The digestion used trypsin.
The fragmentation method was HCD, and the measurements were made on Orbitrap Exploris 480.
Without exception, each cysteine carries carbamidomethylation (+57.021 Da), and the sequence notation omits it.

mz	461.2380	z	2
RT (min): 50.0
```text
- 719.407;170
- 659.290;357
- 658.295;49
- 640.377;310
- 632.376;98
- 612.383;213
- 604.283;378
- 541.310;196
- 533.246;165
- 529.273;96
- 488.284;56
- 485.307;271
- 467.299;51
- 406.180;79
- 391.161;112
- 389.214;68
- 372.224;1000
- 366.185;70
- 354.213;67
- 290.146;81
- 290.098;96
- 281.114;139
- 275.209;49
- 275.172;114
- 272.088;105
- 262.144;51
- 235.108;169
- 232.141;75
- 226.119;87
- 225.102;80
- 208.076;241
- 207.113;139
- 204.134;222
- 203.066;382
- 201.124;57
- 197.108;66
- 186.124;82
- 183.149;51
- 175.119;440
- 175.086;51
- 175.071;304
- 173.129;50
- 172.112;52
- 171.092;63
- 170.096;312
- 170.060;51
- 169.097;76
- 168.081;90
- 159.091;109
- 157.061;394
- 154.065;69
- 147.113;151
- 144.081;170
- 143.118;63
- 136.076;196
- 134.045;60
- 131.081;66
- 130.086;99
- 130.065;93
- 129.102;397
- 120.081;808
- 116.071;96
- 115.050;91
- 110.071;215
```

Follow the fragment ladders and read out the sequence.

Precursor neutral mass is 920.461 Da (m/z 461.2380, charge state 2+).

y ions: C-terminus first, starting mass water plus a proton (19.018):
y1 147.113: +128.095 = K
y2 204.134: +57.021 = G
y3 275.172: +71.038 = A
y4 372.224: +97.052 = P
y5 485.307: +113.083 = L/I
y6 632.376: +147.069 = F
y7 719.407: +87.031 = S
Beyond the last y ion, up to the whole peptide (MH+): 202.06 = a gap, perhaps A + M, or D + S

b series, read from the N-terminus, beginning at a proton (1.007):
b2 203.066: +202.059 = a gap, perhaps A + M, or D + S
b3 290.098: +87.032 = S

Combined: <202.059>SFLPAGK. These steps give only the mass of each gap. Mass does not tell L from I, so L stands for either.

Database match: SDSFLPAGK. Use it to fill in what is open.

SD accounts for the 202.059 gap (calc. 202.059).
Its calculated mass is 920.460 Da, and the precursor gives 920.461.

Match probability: 99%
Peaks accounted for:
y1 147.113
y2 204.134
y3 275.172
y4 372.224
y5 485.307
y6 632.376
y7 719.407
b2 203.066
b3 290.098
y1-H2O 129.102
y1-NH3 130.086
y2-H2O 186.124
y4-H2O 354.213
b3-H2O 272.088
a2 175.071
int. PAG 226.119
immonium F 120.081